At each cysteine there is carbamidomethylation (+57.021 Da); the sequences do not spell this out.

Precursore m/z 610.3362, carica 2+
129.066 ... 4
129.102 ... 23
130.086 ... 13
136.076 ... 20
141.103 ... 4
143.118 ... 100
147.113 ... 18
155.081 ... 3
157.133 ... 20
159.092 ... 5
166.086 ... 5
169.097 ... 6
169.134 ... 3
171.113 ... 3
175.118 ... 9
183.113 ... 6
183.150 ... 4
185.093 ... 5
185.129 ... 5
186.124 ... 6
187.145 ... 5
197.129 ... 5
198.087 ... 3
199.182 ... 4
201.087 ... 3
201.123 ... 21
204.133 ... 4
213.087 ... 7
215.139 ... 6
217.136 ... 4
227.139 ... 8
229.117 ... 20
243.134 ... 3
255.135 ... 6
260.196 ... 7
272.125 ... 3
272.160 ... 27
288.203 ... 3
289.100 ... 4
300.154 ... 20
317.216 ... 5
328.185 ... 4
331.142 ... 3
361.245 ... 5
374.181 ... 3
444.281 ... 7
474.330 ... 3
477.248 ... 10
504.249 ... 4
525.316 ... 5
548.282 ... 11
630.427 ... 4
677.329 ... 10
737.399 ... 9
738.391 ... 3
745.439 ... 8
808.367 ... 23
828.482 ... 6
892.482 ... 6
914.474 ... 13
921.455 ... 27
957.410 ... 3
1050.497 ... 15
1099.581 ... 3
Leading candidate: VEVM[Oxidation]N[Deamidated]GVITLK
Reliability: confident
Alternatives: none in contention
Modifications: oxidation on M4 and deamidation on N5
Molecular formula: C53H94N12O18S
Theoretical neutral mass: 1218.6530 Da
Precursor error: +4.0 ppm
Explained intensity: 23%
Bond coverage: 8 of 10
Organism: Cupriavidus metallidurans
Neutral mass: 1218.658 Da
Fragment ions: 129.102 [y1-H2O], 130.086 [y1-NH3], 147.113 [y1], 201.123 [a2], 229.117 [b2], 260.196 [y2], 328.185 [b3], 361.245 [y3], 474.330 [y4], 630.427 [y6], 745.439 [y7], 828.482 [y8-CH4SO], 892.482 [y8]

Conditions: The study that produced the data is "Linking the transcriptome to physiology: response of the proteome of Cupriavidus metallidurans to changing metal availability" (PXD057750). Source organism: Cupriavidus metallidurans CH34. Proteins were digested with trypsin. For these measurements the instrument was Orbitrap Exploris 480 and fragmentation was done by HCD.